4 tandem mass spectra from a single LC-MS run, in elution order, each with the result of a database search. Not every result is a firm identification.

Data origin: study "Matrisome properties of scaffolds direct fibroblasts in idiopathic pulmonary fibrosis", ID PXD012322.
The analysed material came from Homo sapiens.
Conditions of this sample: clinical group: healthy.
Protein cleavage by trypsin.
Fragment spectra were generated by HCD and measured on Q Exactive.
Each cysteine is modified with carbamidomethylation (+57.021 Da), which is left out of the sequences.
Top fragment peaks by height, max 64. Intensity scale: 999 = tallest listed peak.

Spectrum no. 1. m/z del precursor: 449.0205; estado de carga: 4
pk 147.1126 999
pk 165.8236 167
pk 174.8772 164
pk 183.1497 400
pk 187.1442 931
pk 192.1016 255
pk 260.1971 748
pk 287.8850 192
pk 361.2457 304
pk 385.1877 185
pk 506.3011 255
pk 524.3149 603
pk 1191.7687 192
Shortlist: {"KLVKEGPFGTLVYTIK": "highly likely"}
Precursor mass error: +1.7 ppm
Fragment assignments: {"147.1126": "y1", "260.1971": "y2", "524.3149": "y4", "361.2457": "y3", "506.3011": "y4-H2O"}

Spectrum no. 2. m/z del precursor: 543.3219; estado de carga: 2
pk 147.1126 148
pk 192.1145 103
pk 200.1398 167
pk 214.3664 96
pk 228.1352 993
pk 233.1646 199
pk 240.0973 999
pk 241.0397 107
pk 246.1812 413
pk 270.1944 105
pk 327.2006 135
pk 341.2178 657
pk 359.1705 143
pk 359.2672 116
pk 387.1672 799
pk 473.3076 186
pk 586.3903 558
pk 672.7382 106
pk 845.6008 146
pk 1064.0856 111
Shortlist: none found

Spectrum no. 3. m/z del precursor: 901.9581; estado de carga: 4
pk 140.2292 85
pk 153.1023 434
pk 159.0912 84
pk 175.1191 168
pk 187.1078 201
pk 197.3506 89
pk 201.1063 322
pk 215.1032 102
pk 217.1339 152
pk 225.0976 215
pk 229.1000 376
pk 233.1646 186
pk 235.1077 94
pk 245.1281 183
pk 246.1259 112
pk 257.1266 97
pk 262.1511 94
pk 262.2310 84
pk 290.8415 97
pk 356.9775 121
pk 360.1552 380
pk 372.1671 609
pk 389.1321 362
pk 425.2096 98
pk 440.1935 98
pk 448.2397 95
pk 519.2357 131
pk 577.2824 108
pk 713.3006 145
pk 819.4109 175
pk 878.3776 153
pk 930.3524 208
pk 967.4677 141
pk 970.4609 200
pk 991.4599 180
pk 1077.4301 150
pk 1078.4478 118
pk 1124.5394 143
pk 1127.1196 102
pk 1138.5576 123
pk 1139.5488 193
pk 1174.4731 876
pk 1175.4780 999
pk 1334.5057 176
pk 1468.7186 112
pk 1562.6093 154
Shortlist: unidentified
Several fragments fit a peptide of similar m/z: SHFFPFDLFPMCPFGCQCYSR, 3+, precursor 900.72. Ions: y1 175.1191, b2 225.0976, y2 262.1511, b3 372.1671, b4 519.2357, y5 713.3006, b7 878.3776, y7 930.3524, y8 1077.4301, y9 1174.4731, y10 1334.5057, y12 1562.6093

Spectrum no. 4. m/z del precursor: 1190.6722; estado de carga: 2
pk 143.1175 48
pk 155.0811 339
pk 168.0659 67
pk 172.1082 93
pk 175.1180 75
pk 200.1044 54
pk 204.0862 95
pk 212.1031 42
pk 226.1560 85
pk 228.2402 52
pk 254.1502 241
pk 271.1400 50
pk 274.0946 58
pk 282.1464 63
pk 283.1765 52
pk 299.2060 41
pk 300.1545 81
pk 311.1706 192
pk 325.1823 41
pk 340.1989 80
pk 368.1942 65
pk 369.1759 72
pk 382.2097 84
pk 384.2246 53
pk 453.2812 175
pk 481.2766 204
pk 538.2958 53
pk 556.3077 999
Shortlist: unknown